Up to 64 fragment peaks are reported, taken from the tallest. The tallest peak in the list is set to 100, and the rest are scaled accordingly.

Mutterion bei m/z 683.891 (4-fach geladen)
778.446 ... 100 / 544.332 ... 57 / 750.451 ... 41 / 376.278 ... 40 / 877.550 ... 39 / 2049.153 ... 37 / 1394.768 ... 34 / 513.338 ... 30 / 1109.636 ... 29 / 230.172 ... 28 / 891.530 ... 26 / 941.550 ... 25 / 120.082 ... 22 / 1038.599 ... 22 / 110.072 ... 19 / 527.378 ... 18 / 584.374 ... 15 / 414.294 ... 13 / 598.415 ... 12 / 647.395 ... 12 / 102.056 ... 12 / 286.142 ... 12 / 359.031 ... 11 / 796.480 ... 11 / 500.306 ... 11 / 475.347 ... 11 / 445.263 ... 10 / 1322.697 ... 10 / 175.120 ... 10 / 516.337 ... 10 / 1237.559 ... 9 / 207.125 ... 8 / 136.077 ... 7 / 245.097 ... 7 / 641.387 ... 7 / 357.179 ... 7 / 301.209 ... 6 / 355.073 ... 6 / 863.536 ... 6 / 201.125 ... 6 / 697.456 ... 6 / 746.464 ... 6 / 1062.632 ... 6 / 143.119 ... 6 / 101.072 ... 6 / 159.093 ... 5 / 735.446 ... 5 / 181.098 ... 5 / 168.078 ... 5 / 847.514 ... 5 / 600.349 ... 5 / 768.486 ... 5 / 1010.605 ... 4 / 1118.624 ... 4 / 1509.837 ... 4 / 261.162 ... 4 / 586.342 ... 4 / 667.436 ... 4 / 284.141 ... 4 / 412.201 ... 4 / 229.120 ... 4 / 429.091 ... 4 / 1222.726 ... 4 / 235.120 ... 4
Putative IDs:
1. [+229.1629]-TNVPHIFAIGDIVGQPM[+15.9949]LAHK[+229.1629] [99%]
Matched intensity: 70% | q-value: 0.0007 | Species: Cupriavidus necator
Assignments:
101.072  immonium Q
110.072  immonium H
120.082  immonium F
201.125  DI-CO internal
207.125  PH-CO internal
229.120  DI internal
230.172  cleaved tag
235.120  PH internal
245.097  PM[+15.9949] internal
261.162  IF internal
286.142  IGD internal
357.179  AIGD internal
376.278  y1+
445.263  b2+
513.338  y2+
516.337  a3+
544.332  b3+
584.374  y3+
641.387  b4+
697.456  y4+
750.451  a5+
778.446  b5+
863.536  a6+
877.550  y6-CH4SO+
891.530  b6+
941.550  y6+
1010.605  a7+
1038.599  b7+
1062.632  y8-CH4SO+
1109.636  b8+
1222.726  b9+
1394.768  b11+

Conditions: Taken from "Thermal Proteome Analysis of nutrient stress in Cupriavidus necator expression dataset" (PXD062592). Origin (species): Cupriavidus necator H16. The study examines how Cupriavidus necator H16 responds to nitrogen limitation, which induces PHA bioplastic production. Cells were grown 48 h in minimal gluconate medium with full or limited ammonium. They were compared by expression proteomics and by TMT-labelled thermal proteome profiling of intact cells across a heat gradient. Proteolysis was carried out with trypsin. MS used: Q Exactive. Fragment m/z values are singly charged equivalents where a charge could be assigned, and as recorded otherwise.